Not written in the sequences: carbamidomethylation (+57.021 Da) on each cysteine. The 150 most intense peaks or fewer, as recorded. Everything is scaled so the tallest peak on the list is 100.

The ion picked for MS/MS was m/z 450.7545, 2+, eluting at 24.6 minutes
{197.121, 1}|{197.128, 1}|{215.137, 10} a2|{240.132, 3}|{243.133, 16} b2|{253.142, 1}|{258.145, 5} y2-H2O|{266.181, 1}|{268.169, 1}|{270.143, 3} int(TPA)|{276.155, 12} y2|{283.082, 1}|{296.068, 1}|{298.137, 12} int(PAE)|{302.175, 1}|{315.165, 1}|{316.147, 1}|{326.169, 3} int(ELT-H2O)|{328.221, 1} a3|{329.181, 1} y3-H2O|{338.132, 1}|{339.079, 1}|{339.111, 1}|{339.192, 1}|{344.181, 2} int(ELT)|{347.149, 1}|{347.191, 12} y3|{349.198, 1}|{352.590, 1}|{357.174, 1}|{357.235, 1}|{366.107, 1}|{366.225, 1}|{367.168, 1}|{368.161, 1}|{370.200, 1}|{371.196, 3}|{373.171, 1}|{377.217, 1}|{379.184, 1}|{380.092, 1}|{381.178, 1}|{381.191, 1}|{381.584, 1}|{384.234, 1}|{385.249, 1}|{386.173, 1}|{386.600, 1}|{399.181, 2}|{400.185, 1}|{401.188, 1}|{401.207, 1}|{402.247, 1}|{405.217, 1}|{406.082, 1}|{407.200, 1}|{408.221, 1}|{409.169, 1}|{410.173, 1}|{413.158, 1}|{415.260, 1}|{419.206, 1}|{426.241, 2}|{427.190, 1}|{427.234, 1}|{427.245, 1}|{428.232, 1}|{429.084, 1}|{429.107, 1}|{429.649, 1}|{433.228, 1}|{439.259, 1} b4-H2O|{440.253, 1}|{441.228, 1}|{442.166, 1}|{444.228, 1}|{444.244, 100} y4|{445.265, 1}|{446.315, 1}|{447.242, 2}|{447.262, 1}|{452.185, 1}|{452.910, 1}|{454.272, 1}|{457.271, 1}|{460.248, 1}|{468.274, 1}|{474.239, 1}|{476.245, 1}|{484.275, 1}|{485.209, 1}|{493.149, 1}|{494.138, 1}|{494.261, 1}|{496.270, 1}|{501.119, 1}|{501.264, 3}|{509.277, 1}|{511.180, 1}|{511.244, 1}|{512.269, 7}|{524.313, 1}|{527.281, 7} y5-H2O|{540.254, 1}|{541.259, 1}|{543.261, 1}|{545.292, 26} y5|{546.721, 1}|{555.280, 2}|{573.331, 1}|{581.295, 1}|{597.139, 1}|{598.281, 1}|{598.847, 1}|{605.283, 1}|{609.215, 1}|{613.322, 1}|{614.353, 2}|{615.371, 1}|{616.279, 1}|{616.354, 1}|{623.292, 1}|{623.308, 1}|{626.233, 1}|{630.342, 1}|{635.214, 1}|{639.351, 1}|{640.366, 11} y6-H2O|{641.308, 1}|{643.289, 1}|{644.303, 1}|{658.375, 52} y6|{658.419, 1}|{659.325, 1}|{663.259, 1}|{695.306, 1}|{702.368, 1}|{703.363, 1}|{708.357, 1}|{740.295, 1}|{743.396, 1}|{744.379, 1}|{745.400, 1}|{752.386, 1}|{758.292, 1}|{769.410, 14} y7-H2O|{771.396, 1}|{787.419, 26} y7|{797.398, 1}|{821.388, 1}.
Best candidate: LELTPAEK
Estimated probability: 0.99
PTMs: none; Formula: C40H69N9O14; Calculated monoisotopic mass: 899.4964 Da; Precursor error: -2.2 ppm; Matched intensity: 73%; Precursor neutral mass: 899.494 Da; Order taken from the database: E7-K8

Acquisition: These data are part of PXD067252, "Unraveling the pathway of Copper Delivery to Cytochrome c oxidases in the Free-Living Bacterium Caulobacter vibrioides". Sample species: Caulobacter vibrioides NA1000. Conditions of this sample: strain: NA1000; material: whole cells. The protein sample was treated with trypsin for digestion. Measurements were performed with timsTOF Pro as the instrument.